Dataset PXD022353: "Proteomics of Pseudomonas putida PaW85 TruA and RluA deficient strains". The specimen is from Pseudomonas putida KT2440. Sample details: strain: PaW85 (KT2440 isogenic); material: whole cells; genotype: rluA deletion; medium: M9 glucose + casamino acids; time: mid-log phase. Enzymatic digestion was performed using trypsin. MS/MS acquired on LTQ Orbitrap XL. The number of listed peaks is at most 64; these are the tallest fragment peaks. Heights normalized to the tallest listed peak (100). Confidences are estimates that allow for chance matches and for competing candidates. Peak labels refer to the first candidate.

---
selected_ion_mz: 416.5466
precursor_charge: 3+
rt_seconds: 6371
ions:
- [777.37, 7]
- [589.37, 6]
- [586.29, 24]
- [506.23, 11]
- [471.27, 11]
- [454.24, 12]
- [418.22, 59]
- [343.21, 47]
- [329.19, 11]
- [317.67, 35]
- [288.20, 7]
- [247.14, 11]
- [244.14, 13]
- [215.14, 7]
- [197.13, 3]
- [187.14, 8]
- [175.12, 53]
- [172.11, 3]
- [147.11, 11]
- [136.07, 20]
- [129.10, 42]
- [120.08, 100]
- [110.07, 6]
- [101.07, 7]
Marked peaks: 175.12 -> y(1) | 343.21 -> y(3) | 172.11 -> y(3)++ | 471.27 -> y(4) | 586.29 -> y(5) | 418.22 -> b(3) | 777.37 -> b(6) | 454.24 -> y(4)-NH3 | 101.07 -> imm Q | 120.08 -> imm F
Possible peptides:
1. FRNPFDQPAR (confidence 99%)
Modifications: none
Calculated monoisotopic mass: 1246.6207 Da
Precursor mass error: -2.2 ppm
Matched intensity: 63%
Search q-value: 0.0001
Protein: DNA-binding transcriptional repressor PuuR-putrescine (puuR, Q88CB3)
Organism: Pseudomonas putida
Neutral mass: 1246.618 Da
Order taken from the database: F1-N3, P4-F5, P8-A9